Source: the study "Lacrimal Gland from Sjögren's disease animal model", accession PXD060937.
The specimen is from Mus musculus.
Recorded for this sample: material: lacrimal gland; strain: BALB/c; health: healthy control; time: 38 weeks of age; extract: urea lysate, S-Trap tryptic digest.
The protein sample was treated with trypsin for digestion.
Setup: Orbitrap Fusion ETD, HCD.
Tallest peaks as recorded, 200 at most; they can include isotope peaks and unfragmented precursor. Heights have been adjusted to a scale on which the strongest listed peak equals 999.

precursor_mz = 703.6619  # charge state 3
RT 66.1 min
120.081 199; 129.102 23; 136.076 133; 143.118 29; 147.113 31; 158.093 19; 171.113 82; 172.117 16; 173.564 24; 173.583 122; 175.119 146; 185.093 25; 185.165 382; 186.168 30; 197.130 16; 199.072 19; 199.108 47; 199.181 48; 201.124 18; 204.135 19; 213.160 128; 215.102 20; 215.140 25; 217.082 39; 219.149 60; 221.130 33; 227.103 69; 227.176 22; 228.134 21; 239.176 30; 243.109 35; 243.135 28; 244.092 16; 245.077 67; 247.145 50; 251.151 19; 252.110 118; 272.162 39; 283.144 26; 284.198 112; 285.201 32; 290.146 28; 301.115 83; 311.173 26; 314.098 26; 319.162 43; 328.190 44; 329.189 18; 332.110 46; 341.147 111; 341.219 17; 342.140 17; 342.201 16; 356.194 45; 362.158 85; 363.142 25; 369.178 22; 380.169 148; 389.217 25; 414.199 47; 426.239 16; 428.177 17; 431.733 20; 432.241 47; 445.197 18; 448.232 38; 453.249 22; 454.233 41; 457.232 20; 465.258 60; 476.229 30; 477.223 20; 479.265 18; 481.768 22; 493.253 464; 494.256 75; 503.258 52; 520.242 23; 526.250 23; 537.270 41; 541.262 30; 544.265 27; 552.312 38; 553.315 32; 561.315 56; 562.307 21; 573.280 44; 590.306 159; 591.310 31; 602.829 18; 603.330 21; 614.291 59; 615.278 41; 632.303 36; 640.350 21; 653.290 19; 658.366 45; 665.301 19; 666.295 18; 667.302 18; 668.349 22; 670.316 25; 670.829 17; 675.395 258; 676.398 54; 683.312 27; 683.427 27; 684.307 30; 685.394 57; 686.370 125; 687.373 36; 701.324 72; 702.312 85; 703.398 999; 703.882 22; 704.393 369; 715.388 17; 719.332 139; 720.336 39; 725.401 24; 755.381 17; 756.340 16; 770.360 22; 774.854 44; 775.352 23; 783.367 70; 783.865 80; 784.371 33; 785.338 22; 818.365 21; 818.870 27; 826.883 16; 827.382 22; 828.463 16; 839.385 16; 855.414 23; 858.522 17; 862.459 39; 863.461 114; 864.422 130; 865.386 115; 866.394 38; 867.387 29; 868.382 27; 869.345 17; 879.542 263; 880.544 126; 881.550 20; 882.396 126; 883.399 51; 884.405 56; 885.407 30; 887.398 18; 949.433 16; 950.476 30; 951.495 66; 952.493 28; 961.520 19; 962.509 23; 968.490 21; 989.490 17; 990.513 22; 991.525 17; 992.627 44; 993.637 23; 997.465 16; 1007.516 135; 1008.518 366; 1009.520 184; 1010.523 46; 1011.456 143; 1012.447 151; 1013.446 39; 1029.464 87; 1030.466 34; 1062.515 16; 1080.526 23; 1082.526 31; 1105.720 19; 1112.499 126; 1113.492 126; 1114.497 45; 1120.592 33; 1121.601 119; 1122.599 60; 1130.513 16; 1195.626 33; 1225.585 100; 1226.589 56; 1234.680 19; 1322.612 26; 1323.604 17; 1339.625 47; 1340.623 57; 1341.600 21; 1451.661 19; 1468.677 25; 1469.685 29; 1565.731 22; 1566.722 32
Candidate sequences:
- LVDESPENLT(-h2o)FYSENVDR [0.85]
Modifications: dehydration on T10
Intensity explained: 32%
Backbone bonds with an ion: 16 of 17
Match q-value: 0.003
From protein: Odorant-binding protein 1a (Obp1a, Q9D3H2)
Position in protein: 97-114
Order not shown by the fragments: L1-V2
Matched peaks: 175.119 -> y1+; 290.146 -> y2+; 389.217 -> y3+; 503.258 -> y4+; 632.303 -> y5+; 719.332 -> y6+; 882.396 -> y7+; 1029.464 -> y8+; 1112.499 -> y9+; 1225.585 -> y10+; 1339.625 -> y11+; 670.316 -> y11++; 1468.677 -> y12+; 1565.731 -> y13+; 783.367 -> y13++; 826.883 -> y14++; 213.160 -> b2+; 328.190 -> b3+; 457.232 -> b4+; 544.265 -> b5+; 770.360 -> b7+; 884.405 -> b8+; 1080.526 -> b10+; 158.093 -> y1-NH3+; 614.291 -> y5-H2O+; 615.278 -> y5-NH3+; 701.324 -> y6-H2O+; 1011.456 -> y8-H2O+; 1012.447 -> y8-NH3+; 1322.612 -> y11-NH3+; 1451.661 -> y12-NH3+; 774.854 -> y13-NH3++; 818.365 -> y14-NH3++; 526.250 -> b5-H2O+; 1062.515 -> b10-H2O+; 185.165 -> a2+; 311.173 -> NLT(-h2o) internal; 314.098 -> DES-H2O internal; 332.110 -> DES internal; 341.147 -> PEN internal; 428.177 -> SPEN internal; 454.233 -> PENL internal; 537.270 -> PENLT(-h2o) internal; 120.081 -> immonium F; 136.076 -> immonium Y; 186.168 -> a2+ isotope; 329.189 -> b3+ isotope; 720.336 -> y6+ isotope; 775.352 -> y13-NH3++ isotope; 783.865 -> y13++ isotope; 784.371 -> y13++ 2nd isotope; 818.870 -> y14-NH3++ isotope; 827.382 -> y14++ isotope; 883.399 -> y7+ isotope; 885.407 -> b8+ isotope; 1013.446 -> y8-NH3+ isotope; 1030.466 -> y8+ isotope; 1113.492 -> y9+ isotope; 1114.497 -> y9+ 2nd isotope; 1226.589 -> y10+ isotope; 1323.604 -> y11-NH3+ isotope; 1340.623 -> y11+ isotope; 1469.685 -> y12+ isotope; 1566.722 -> y13+ isotope